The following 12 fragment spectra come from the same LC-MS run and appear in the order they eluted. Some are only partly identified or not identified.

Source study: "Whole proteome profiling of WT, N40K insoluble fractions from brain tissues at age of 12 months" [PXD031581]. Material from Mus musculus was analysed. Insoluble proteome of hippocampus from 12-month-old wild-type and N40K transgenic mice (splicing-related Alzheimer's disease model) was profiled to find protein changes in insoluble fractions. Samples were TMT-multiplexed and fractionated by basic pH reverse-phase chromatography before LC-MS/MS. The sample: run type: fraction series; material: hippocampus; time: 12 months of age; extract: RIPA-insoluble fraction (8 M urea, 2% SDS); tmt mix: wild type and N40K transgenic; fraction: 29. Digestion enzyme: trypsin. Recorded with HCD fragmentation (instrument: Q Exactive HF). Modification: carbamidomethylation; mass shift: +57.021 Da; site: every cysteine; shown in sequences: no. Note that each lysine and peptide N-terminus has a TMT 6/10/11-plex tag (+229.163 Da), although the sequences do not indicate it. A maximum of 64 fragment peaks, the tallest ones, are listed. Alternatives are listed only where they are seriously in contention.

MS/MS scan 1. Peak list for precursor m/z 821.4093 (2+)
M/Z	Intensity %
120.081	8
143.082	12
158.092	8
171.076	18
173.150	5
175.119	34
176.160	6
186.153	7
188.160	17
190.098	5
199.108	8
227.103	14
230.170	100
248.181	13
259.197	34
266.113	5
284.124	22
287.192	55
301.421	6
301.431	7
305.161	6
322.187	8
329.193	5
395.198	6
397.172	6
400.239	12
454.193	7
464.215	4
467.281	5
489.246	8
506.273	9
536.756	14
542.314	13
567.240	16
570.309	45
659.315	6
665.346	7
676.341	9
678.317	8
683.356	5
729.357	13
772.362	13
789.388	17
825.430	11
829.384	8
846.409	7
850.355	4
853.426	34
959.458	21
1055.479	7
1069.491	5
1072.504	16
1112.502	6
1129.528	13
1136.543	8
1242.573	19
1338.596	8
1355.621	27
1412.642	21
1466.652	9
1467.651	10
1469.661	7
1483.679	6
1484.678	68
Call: GP(ox)P(ox)GP(ox)P(ox)GP(ox)P(ox)GPSFR
Match confidence: 0.75
Fragment assignments: 230.17 [cleaved tag], 287.19 [b1], 570.31 [b4], 853.43 [b7], 259.20 [a1], 175.12 [y1], 1355.62 [y13], 284.12 [internal P(ox)P(ox)G], 959.46 [y9], 1242.57 [y12], 171.08 [internal P(ox)G], 789.39 [y7], 567.24 [internal P(ox)P(ox)GP(ox)P(ox)G], 1072.50 [y10], 536.76 [y10++], 227.10 [internal P(ox)P(ox)], 542.31 [a4], 772.36 [y7-NH3], 1129.53 [y11], 400.24 [b2], 143.08 [internal P(ox)G-CO], 825.43 [a7], 676.34 [y6], 506.27 [y4], 1338.60 [y13-NH3], 829.38 [y8-NH3], 678.32 [y13++], 489.25 [y4-NH3], 158.09 [y1-NH3], 1136.54 [b10], 322.19 [y2], 120.08 [imm F], 199.11 [internal P(ox)P(ox)-CO], 665.35 [b5-H2O], 454.19 [internal P(ox)GP(ox)P(ox)G], 1055.48 [y10-NH3], 846.41 [y8], 1112.50 [y11-NH3], 395.20 [y7++], 397.17 [internal P(ox)P(ox)GP(ox)], 659.32 [y6-NH3], 305.16 [y2-NH3], 683.36 [b5]

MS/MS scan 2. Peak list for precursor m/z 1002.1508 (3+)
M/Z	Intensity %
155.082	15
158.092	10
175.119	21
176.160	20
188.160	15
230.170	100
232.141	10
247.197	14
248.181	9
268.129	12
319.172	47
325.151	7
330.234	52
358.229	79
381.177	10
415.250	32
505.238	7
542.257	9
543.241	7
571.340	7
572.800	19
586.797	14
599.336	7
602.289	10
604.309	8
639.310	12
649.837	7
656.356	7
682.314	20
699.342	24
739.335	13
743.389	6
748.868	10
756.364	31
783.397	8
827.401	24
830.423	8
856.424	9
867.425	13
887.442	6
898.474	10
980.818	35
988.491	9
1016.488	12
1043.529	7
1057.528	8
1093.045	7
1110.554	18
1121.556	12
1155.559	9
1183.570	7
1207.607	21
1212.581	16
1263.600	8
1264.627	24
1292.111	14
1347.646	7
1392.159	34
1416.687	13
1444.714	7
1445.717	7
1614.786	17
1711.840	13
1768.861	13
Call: QGPSGSSGERGPP(ox)GPM(ox)GPP(ox)GLAGPPGESGR
Match confidence: 0.45
Other possibilities: QGPSGSSGERGPP(ox)GP(ox)MGPP(ox)GLAGPPGESGR (0.20)
Positional isomers that this scan does not fully resolve.
Fragment assignments for the first candidate: 230.17 [cleaved tag], 358.23 [b1], 330.23 [a1], 319.17 [y3], 980.82 [prec-CH4SO+++], 415.25 [b2], 756.36 [y8], 699.34 [y7], 827.40 [y9], 1264.63 [y14], 175.12 [y1], 1207.61 [y13], 682.31 [y7-NH3], 1110.55 [y12], 1614.79 [y18-CH4SO], 1212.58 [b11-NH3], 155.08 [internal GP], 586.80 [b10++], 1711.84 [y19-CH4SO], 739.34 [y8-NH3], 1768.86 [y20-CH4SO], 1016.49 [b9], 268.13 [internal GPP(ox)], 232.14 [y2], 381.18 [internal PPGE], 602.29 [y6], 158.09 [y1-NH3], 748.87 [b14++], 988.49 [a9], 1155.56 [b10-NH3], 604.31 [y13++], 830.42 [b7], 1445.72 [y16-CH4SO iso1], 1444.71 [y16-CH4SO], 505.24 [y5], 599.34 [b4], 571.34 [a4], 656.36 [b5], 325.15 [internal GPP(ox)G], 887.44 [b8], 743.39 [b6]

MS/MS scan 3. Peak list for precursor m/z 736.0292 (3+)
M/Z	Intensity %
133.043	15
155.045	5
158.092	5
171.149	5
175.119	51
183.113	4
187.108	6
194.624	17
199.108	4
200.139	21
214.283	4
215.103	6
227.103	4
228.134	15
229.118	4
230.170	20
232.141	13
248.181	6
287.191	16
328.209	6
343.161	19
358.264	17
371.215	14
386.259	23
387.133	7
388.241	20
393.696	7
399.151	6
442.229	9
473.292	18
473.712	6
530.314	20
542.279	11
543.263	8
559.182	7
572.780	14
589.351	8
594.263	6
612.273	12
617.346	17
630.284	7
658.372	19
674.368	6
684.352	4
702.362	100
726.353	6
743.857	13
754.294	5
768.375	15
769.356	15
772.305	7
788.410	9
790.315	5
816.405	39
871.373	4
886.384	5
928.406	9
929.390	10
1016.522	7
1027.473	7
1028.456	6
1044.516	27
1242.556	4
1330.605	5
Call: VSGSCNIDVVCPEGDGRR
Match confidence: 0.90
Fragment assignments: 175.12 [y1], 388.24 [y3], 230.17 [cleaved tag], 343.16 [internal NID], 473.29 [b3], 194.62 [y3++], 133.04 [imm C(cam)], 769.36 [y7-NH3], 768.38 [y7-H2O], 371.22 [y3-NH3], 572.78 [y10++], 743.86 [y13++], 612.27 [internal PEGDGR], 542.28 [y5-H2O], 929.39 [y8-NH3], 928.41 [y8-H2O], 442.23 [internal NIDV], 543.26 [y5-NH3], 387.13 [internal CPE], 1027.47 [y9-H2O], 393.70 [y7++], 399.15 [internal PEGD], 473.71 [y8++], 1028.46 [y9-NH3], 158.09 [y1-NH3], 1242.56 [y11-NH3]

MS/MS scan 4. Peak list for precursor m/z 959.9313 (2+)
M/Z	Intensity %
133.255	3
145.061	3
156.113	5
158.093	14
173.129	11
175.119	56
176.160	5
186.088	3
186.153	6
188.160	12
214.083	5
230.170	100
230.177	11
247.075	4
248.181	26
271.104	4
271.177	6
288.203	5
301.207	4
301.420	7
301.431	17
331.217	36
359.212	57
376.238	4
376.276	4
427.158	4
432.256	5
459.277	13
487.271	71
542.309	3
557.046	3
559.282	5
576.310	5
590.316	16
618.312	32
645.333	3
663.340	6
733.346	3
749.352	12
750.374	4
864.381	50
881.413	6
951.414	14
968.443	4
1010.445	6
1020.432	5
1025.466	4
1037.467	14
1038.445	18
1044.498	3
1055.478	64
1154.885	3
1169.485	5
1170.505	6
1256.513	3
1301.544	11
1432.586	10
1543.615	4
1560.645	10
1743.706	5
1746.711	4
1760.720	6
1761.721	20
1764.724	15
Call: EQMMN(deam)SSMSSGSGSLR
Match confidence: 0.99
Fragment assignments: 230.17 [cleaved tag], 487.27 [b2], 1055.48 [y11], 359.21 [b1], 175.12 [y1], 864.38 [b5], 331.22 [a1], 618.31 [b3], 1038.45 [b7], 590.32 [a3], 158.09 [y1-NH3], 951.41 [b6], 1037.47 [y11-H2O], 459.28 [a2], 749.35 [b4], 1301.54 [y13], 1560.65 [y15], 1432.59 [y14], 881.41 [y9], 1010.45 [a7], 663.34 [y7], 271.18 [y2-NH3], 1170.51 [y12], 1020.43 [b7-H2O], 432.26 [y4], 576.31 [y6], 1169.49 [b8], 559.28 [y6-NH3], 288.20 [y2], 1543.62 [y15-NH3], 968.44 [y10], 247.08 [internal MN(deam)], 750.37 [y8], 1256.51 [b9], 145.06 [internal SG], 733.35 [y8-NH3], 645.33 [y7-H2O]

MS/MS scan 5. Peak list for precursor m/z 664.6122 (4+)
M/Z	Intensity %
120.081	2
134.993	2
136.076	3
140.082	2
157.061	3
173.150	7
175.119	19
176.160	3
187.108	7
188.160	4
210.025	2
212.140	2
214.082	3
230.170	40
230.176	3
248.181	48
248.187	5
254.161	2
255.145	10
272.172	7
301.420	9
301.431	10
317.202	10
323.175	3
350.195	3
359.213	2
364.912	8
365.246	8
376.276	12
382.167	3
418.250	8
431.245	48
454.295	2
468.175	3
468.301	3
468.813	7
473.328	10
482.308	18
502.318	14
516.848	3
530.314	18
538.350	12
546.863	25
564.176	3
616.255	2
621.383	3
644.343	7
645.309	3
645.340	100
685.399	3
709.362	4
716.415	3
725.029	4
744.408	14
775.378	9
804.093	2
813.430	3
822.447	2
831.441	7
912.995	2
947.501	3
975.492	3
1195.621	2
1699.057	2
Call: SNVDVSSGVEDEDPKRPLPR with an M+1 precursor
Match confidence: 0.99
Fragment assignments: 645.34 [b4], 431.25 [b2], 230.17 [cleaved tag], 546.86 [y7++], 175.12 [y1], 482.31 [y4], 530.31 [b3], 744.41 [b5], 502.32 [a3], 538.35 [y7-NH3++], 255.15 [y2-NH3], 317.20 [b1], 365.25 [y7+++ iso1], 364.91 [y7+++], 272.17 [y2], 187.11 [internal VS], 831.44 [b6], 716.42 [a5], 813.43 [b6-H2O], 621.38 [y5-NH3], 947.50 [y15-NH3++], 975.49 [b8], 254.16 [y2-H2O]

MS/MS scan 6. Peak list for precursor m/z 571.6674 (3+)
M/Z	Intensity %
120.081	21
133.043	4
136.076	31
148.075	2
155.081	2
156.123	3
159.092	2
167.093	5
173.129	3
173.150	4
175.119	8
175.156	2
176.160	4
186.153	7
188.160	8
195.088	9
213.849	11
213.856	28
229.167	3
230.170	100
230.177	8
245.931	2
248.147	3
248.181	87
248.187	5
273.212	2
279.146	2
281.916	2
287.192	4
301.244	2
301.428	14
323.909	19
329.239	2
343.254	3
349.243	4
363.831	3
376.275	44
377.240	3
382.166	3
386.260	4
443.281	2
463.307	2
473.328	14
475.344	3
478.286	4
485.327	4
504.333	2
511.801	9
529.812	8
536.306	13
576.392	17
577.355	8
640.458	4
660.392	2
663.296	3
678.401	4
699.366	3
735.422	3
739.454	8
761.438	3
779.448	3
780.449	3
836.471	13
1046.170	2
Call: FTVTTGHYTVK with an M+1 precursor
Match confidence: 0.99
Fragment assignments: 230.17 [cleaved tag], 376.28 [y1], 136.08 [imm Y], 120.08 [imm F], 576.39 [y3], 836.47 [b6], 577.36 [b3], 739.45 [y4], 478.29 [b2], 678.40 [b4], 349.24 [a1], 377.24 [b1], 761.44 [b5-H2O], 780.45 [b5 iso1], 475.34 [y2], 779.45 [b5], 660.39 [b4-H2O]

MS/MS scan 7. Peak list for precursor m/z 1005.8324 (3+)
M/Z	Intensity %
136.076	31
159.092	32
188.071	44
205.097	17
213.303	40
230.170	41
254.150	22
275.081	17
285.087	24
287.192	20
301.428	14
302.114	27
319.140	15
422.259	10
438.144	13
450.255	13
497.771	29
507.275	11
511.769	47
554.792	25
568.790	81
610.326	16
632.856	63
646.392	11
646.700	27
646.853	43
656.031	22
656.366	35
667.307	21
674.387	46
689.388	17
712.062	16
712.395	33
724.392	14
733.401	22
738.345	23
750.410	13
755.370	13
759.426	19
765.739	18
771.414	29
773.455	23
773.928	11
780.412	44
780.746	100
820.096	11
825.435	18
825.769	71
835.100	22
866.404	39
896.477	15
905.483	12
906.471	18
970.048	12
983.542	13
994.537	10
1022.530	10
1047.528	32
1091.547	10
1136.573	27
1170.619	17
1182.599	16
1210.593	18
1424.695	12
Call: RNSSPPCTYSQASWDSLKEDAR with an M+2 precursor
Match confidence: 0.25
Other possibilities: EANRDIYM(ox)SPPAWTGSSGKNSDR with an M+2 precursor (0.05)
The fragments do not clearly separate these candidates.
Fragment assignments for the first candidate: 674.39 [b4], 230.17 [cleaved tag], 656.37 [b4-H2O], 159.09 [imm W], 136.08 [imm Y]

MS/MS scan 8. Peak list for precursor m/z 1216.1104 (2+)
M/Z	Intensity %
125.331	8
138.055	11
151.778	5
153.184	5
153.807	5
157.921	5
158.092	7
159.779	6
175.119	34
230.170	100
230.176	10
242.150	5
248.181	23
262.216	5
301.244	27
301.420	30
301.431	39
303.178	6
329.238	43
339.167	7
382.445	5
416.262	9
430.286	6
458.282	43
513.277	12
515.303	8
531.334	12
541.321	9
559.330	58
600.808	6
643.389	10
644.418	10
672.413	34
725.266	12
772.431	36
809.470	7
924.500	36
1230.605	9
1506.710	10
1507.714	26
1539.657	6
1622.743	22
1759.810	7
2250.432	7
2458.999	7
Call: VETLHDFEAANSDELNLQR with an M+1 precursor
Match confidence: 0.90
Other possibilities: VETLHDFEAAN(deam)SDELNLQR (0.10)
Deamidation and a 13C precursor both add about 1 Da.
Fragment assignments for the first candidate: 230.17 [cleaved tag], 559.33 [b3], 458.28 [b2], 329.24 [b1], 772.43 [y6], 924.50 [b6], 175.12 [y1], 672.41 [b4], 301.24 [a1], 1507.71 [y13 iso1], 531.33 [a3], 513.28 [y4-NH3], 643.39 [y5], 1506.71 [y13], 644.42 [a4], 416.26 [y3], 541.32 [b3-H2O], 1230.61 [y11], 809.47 [b5], 158.09 [y1-NH3], 430.29 [a2], 303.18 [y2], 242.15 [internal LQ]

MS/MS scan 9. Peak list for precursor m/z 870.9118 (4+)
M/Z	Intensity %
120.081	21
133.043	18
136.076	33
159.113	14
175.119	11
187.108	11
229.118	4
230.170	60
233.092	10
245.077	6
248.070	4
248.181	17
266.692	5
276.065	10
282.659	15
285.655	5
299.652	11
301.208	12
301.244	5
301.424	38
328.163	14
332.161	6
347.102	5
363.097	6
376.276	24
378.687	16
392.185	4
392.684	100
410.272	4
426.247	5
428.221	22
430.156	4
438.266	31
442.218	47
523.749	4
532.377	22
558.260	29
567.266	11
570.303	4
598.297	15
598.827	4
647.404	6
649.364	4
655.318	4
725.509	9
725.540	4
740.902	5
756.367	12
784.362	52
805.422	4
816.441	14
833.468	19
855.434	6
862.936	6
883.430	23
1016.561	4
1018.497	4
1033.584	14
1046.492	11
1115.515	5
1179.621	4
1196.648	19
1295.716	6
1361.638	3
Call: AHCGEVYSVEFSCDENAVYSIGEDRK with an M+1 precursor
Match confidence: 0.99
Fragment assignments: 392.68 [b5++], 230.17 [cleaved tag], 784.36 [b5], 442.22 [b6++], 136.08 [imm Y], 438.27 [b2], 558.26 [b8-H2O++], 376.28 [y1], 883.43 [b6], 532.38 [y2], 120.08 [imm F], 1196.65 [y8], 833.47 [y5], 133.04 [imm C(cam)], 598.30 [b3], 1033.58 [y7], 159.11 [internal SV-CO], 816.44 [y5-NH3], 328.16 [b4++], 756.37 [a5], 301.21 [b1], 187.11 [internal SV], 567.27 [b8++], 1046.49 [b7], 299.65 [b3++], 276.07 [internal CD], 862.94 [y13++], 855.43 [a6], 647.40 [y3], 245.08 [internal DE], 363.10 [internal SCD], 1295.72 [y9], 266.69 [y2++], 1115.52 [b8-H2O], 347.10 [internal CGE], 740.90 [y11++], 229.12 [internal EV], 410.27 [a2], 248.07 [internal SC], 1016.56 [y7-NH3], 430.16 [internal DENA], 1018.50 [a7], 598.83 [y8++], 655.32 [b4], 392.19 [internal EVY], 523.75 [b7++], 570.30 [a3], 1179.62 [y8-NH3], 805.42 [y12++], 1361.64 [b10]

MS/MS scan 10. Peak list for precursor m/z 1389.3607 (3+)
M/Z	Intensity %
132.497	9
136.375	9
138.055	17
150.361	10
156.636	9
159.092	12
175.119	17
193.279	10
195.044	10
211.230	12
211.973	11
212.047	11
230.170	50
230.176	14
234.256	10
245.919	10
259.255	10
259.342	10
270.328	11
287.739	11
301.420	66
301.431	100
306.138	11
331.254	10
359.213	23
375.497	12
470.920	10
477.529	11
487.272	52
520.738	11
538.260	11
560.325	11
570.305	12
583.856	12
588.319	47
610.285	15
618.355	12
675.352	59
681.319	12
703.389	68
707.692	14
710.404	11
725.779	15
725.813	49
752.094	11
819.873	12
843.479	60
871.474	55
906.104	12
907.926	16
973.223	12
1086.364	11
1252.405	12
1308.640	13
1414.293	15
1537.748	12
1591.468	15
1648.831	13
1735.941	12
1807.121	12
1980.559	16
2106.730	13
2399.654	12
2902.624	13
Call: EQTSPVPPSAQEAPPPLESPRPPGPPATSGCDLAGTWR with an M+2 precursor
Match confidence: 0.55
Fragment assignments: 703.39 [y6], 843.48 [a6], 675.35 [b4], 871.47 [b6], 487.27 [b2], 230.17 [cleaved tag], 588.32 [b3], 359.21 [b1], 175.12 [y1], 610.29 [internal PPSAQE], 1648.83 [b14], 570.31 [b3-H2O], 159.09 [imm W], 560.33 [a3]

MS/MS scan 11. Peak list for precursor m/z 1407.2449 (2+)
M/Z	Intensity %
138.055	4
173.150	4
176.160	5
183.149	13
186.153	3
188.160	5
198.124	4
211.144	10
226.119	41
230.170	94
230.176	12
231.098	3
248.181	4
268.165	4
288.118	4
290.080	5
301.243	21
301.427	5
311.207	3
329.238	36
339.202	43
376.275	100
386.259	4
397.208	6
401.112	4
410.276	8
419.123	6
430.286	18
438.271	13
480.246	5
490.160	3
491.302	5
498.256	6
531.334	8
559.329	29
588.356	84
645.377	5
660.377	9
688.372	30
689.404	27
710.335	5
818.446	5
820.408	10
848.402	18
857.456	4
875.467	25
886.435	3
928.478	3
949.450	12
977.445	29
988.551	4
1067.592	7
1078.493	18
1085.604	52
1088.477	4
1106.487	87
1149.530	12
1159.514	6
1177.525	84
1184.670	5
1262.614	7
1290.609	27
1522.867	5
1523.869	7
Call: VTEECEEAIPQLVPIGETPDK with an M+1 precursor
Match confidence: 0.99
Fragment assignments: 376.28 [y1], 230.17 [cleaved tag], 1106.49 [b7], 588.36 [y3], 1177.53 [b8], 1085.60 [y8], 339.20 [internal IPQ], 226.12 [internal PQ], 329.24 [b1], 688.37 [b4], 977.45 [b6], 559.33 [b3], 689.40 [y4], 1290.61 [b9], 875.47 [y6], 301.24 [a1], 1078.49 [a7], 430.29 [b2], 848.40 [b5], 438.27 [internal PQLV], 183.15 [internal IP-CO], 1149.53 [a8], 949.45 [a6], 820.41 [a5], 211.14 [internal IP], 660.38 [a4], 531.33 [a3], 1262.61 [a9], 1523.87 [y12 iso1], 1067.59 [y8-H2O], 397.21 [internal PIGE], 419.12 [internal EEC], 1159.51 [b8-H2O], 498.26 [internal PIGET], 290.08 [internal EC], 1522.87 [y12], 818.45 [y5], 1184.67 [y9], 491.30 [y2], 198.12 [internal PQ-CO], 1088.48 [b7-H2O], 401.11 [internal EEC-H2O], 268.17 [internal PIG], 988.55 [y7], 857.46 [y6-H2O], 288.12 [internal GET], 231.10 [internal TE], 490.16 [internal CEEA]

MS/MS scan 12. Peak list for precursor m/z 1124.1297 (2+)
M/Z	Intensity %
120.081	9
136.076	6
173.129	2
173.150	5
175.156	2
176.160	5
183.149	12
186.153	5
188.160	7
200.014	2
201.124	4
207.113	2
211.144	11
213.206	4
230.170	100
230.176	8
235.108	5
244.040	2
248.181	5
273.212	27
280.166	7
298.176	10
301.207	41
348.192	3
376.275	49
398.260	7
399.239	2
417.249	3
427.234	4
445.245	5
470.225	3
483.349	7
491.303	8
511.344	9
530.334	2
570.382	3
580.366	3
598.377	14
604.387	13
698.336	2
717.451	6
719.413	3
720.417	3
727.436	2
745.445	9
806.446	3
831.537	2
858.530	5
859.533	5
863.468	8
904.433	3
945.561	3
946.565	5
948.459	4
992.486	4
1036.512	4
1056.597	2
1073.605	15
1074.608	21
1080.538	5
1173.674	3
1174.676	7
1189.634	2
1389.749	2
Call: APLSFLSLDPLGSDLDK with an M+1 precursor
Match confidence: 0.90
Fragment assignments: 230.17 [cleaved tag], 376.28 [y1], 301.21 [b1], 273.21 [a1], 1074.61 [y8 iso1], 1073.61 [y8], 598.38 [b4], 604.39 [y3], 183.15 [internal PL-CO], 211.14 [internal PL], 298.18 [internal PLS], 120.08 [imm F], 745.45 [b5], 511.34 [b3], 491.30 [y2], 863.47 [y6], 1174.68 [b9 iso1], 398.26 [b2], 280.17 [internal PLS-H2O], 483.35 [a3], 717.45 [a5], 946.57 [b7 iso1], 859.53 [b6 iso1], 445.25 [internal PLSF], 858.53 [b6], 235.11 [internal SF], 201.12 [internal LS], 580.37 [b4-H2O], 570.38 [a4], 945.56 [b7], 1173.67 [b9], 470.23 [internal PLGSD], 806.45 [y5], 720.42 [y4 iso1], 719.41 [y4], 348.19 [internal LSF], 207.11 [internal SF-CO], 727.44 [b5-H2O], 173.13 [internal LS-CO]